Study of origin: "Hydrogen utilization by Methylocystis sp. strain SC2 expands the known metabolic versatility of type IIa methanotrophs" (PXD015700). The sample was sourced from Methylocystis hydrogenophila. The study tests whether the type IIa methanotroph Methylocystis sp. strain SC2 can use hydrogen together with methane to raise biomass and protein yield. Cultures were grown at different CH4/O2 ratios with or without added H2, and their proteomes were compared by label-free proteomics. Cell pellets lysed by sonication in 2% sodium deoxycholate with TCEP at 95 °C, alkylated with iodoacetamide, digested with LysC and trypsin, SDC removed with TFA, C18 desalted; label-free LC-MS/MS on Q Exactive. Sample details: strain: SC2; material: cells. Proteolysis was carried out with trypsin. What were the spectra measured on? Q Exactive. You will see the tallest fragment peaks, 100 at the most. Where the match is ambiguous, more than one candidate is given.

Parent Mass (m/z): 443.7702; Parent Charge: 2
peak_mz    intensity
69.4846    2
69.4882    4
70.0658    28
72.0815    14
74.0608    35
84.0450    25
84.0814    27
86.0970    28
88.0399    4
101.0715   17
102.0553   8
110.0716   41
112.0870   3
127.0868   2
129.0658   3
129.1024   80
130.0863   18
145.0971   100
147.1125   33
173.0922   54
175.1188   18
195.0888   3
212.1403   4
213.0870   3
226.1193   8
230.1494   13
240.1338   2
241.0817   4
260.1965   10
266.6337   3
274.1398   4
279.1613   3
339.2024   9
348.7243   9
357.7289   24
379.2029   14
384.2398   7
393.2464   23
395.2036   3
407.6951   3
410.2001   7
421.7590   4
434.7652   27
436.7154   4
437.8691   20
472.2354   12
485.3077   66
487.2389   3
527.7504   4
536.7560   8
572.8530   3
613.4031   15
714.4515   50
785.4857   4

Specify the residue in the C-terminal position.
Residue: lysine (K).

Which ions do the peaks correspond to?
y1: 147.1125
y2: 260.1965
y4: 485.3077
y5: 613.4031
y6: 714.4515
y6^2: 357.7289
y7: 785.4857
y7^2: 393.2464
b2: 173.0922
b3: 274.1398
y1-18: 129.1024
y1-17: 130.0863
y6-18^2: 348.7243
y7-18^2: 384.2398
a1: 74.0608
a2: 145.0971
precursor-18^2: 434.7652
int TK-18: 212.1403
int PQ: 226.1193
int TK: 230.1494
int PQI: 339.2024
imm. P: 70.0658
imm. Q-17: 84.0450
imm. K-17: 84.0814
imm. L/I: 86.0970
imm. Q: 101.0715

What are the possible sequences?
TATKPQIK
Match confidence: 99%

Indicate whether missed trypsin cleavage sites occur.
No missed cleavages.